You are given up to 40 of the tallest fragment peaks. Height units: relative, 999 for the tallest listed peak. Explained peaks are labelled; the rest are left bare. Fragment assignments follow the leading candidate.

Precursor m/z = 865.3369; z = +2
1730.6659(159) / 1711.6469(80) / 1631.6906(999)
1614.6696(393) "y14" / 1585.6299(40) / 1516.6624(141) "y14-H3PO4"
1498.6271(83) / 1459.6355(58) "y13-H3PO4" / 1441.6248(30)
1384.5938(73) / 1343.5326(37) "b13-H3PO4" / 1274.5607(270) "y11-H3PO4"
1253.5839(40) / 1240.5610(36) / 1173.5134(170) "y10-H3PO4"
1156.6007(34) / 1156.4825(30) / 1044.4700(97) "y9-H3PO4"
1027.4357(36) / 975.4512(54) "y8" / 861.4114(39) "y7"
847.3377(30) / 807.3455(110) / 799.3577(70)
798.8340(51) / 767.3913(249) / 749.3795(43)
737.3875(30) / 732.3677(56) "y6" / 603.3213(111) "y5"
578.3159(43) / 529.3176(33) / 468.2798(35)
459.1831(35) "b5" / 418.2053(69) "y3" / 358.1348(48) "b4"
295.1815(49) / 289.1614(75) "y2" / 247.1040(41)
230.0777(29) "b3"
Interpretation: DGGQTES[Phospho]NEEGKENR
Reliability: almost certain
Also possible: n/a
Mass error: +0.2 ppm | Explained intensity: 41% | Taxon: Homo sapiens

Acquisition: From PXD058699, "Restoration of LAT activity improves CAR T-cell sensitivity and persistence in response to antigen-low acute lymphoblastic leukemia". The specimen is from Homo sapiens. Protein cleavage by trypsin. Measured on Q Exactive HF-X. Note that fragments of known charge are reported as if singly charged.